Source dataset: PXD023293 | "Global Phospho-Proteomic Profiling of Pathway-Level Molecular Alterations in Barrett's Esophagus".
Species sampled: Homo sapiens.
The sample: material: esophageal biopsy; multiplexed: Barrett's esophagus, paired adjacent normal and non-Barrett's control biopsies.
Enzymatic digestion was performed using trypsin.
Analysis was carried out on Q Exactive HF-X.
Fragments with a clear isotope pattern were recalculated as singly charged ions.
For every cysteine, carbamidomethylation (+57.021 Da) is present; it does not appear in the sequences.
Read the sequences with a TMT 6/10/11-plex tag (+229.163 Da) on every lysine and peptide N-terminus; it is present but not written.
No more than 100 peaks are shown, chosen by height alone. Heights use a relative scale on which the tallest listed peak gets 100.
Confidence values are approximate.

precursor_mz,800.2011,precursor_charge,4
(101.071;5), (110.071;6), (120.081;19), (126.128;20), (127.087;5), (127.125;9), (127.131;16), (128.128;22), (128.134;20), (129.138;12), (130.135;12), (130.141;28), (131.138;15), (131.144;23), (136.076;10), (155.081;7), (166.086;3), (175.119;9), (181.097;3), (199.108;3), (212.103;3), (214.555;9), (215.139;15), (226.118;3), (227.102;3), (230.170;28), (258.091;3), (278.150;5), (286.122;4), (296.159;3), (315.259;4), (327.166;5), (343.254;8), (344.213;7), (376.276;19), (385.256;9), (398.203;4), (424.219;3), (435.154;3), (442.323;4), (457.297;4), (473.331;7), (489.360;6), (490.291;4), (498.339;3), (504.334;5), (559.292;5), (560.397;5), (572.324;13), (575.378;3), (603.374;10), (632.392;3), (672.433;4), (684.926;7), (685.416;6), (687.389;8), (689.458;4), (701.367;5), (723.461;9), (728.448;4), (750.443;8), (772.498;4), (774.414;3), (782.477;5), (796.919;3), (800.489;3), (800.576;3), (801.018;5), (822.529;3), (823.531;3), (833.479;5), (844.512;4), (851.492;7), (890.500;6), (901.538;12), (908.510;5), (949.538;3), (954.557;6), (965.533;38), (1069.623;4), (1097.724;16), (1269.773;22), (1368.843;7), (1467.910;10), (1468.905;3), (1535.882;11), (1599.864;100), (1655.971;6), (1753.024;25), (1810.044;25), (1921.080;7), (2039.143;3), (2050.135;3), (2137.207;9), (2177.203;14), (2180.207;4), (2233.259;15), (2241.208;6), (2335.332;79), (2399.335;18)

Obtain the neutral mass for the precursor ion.
3196.775 Da [(m/z − 1.00728) × 4].

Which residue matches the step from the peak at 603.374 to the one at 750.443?
The step is 147.069; phenylalanine (F) has residue mass 147.068 and matches it.

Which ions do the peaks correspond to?
immonium Q 101.071, immonium F 120.081, reporter ion 126.128, int GP-CO 127.087, reporter ion 127.125, reporter ion 127.131, reporter ion 128.128, reporter ion 128.134, reporter ion 129.138, reporter ion 130.135, reporter ion 130.141, reporter ion 131.138, reporter ion 131.144, int GP 155.081, y1 175.119, int PT-H2O 181.097, int PT 199.108, int GGP 212.103, tag ion 230.170, int PPT-H2O 278.150, int PGM 286.122, int PPT 296.159, a1 315.259, int PTQ 327.166, b1 343.254, y3 385.256, int PPTQ 424.219, b2 490.291, y4 498.339, a3 575.378, b3 603.374, y10(2+) 684.926, b4 750.443, b5-H2O 833.479, b6-CH4SO 844.512, b5 851.492, b6-H2O 890.500, b7-CH4SO 901.538, b6 908.510, b7 965.533, y7 1097.724, y9 1269.773, y10 1368.843, y11 1467.910, y11 M+1 1468.905, y13 1655.971, y14 1753.024, y15 1810.044, y16-NH3 1921.080, y17 2039.143, y19 2233.259

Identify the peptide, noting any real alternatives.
{"IM(ox)LFTGGPPTQGPGMVVGDELKIPIR": "almost certain, 99%"}

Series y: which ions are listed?
y1, y3, y4, y7, y9, y10, y11, y13, y14, y15, y17 and y19.

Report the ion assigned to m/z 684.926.
Ion y10(2+) is the peak at m/z 684.926: the last 10 residues (VGDELKIPIR), charge 2+.